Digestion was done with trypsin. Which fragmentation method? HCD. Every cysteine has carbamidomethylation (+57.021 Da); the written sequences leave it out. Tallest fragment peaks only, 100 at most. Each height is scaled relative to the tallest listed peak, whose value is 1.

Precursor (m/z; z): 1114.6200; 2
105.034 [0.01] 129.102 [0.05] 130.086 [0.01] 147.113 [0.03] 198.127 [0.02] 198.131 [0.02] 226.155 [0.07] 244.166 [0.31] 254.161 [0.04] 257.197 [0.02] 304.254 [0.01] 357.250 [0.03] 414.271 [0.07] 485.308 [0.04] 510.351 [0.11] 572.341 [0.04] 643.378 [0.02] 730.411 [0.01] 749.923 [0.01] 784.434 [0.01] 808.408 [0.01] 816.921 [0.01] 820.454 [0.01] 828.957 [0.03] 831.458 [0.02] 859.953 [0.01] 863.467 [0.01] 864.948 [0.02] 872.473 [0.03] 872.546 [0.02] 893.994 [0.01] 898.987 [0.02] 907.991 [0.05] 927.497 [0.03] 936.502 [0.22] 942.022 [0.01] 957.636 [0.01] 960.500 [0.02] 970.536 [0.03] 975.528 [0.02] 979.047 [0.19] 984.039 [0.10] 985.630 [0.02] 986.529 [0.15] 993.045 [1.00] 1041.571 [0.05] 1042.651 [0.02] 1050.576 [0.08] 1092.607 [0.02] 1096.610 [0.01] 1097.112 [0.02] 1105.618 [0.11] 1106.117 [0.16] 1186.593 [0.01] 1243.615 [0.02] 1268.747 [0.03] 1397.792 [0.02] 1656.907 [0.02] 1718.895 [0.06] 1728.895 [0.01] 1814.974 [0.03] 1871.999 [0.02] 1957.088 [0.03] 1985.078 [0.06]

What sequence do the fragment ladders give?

Precursor: m/z 1114.6200; charge: 2+; neutral mass: 2227.225 Da.

Start at 19.018 (water plus a proton) and follow the y series from the C-terminus:
y1 147.113: +128.095 = K
y2 244.166: +97.053 = P
y3 357.250: +113.084 = L/I
y4 414.271: +57.021 = G
y5 485.308: +71.037 = A
y6 572.341: +87.033 = S
y7 643.378: +71.037 = A
y8 730.411: +87.033 = S
y9 831.458: +101.047 = T
y10 960.500: +129.042 = E
y12 1186.593: +226.093 = a gap, perhaps E + P
y13 1243.615: +57.022 = G
y(n) 1718.895: +475.280 = a stretch of undetermined residues
Last y ion to MH+: 509.34 = a stretch of undetermined residues

From a start of one proton (1.007), the b ions read from the N-terminal end:
b2 257.197: +256.190 = maybe K + K
b4 510.351: +253.154 = a gap, perhaps P + R
b(n) 872.546: +362.195 = a stretch of undetermined residues
b(n) 985.630: +113.084 = L/I
b(n) 1042.651: +57.021 = G
b(n) 1268.747: +226.096 = a gap, perhaps E + P
b(n) 1397.792: +129.045 = E
b(n) 1656.907: +259.115 = a gap, perhaps C(+57.02) + V, or M + Q
b(n) 1814.974: +158.067 = a gap, perhaps A + S, or G + T
b(n) 1871.999: +57.025 = G
b(n) 1985.078: +113.079 = L/I
Step from the last b ion to MH+ less water: 225.14 = a gap, perhaps K + P

Together the steps give [gap 256.190][gap 253.154][gap 362.195]LG[gap 226.096]ETSASAGLPK, with each open stretch written as its mass. Each L may be isoleucine.

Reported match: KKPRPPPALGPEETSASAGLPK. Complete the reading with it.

256.190 Da is KK, whose residues add up to 256.190.
253.154 Da is PR, whose residues add up to 253.154.
362.195 Da is PPPA, whose residues add up to 362.195.
226.096 Da is PE, whose residues add up to 226.095.
Its calculated mass is 2227.232 Da, and the precursor gives 2227.225.

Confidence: 99%
Fragment assignments: 129.102 is y1-H2O | 130.086 is y1-NH3 | 147.113 is y1 | 226.155 is y2-H2O | 244.166 is y2 | 254.161 is internal-PR | 257.197 is b2 | 357.250 is y3 | 414.271 is y4 | 485.308 is y5 | 510.351 is b4 | 572.341 is y6 | 643.378 is y7 | 730.411 is y8 | 749.923 is b14²⁺ | 784.434 is b15-H2O²⁺ | 828.957 is b16²⁺ | 831.458 is y9 | 859.953 is y18²⁺ | 863.467 is b17-H2O²⁺ | 872.473 is b17²⁺ | 872.546 is b8 | 898.987 is b18-H2O²⁺ | 907.991 is b18²⁺ | 927.497 is b19-H2O²⁺ | 936.502 is b19²⁺ | 957.636 is a9 | 960.500 is y10 | 984.039 is b20-H2O²⁺ | 985.630 is b9 | 986.529 is y20²⁺ | 993.045 is b20²⁺ | 1041.571 is b21²⁺ | 1042.651 is b10 | 1050.576 is y21²⁺ | 1105.618 is precursor-H2O²⁺ | 1106.117 is precursor-NH3²⁺ | 1186.593 is y12 | 1243.615 is y13 | 1268.747 is b12 | 1397.792 is b13 | 1656.907 is b16 | 1718.895 is y18 | 1814.974 is b18 | 1871.999 is b19 | 1957.088 is a20 | 1985.078 is b20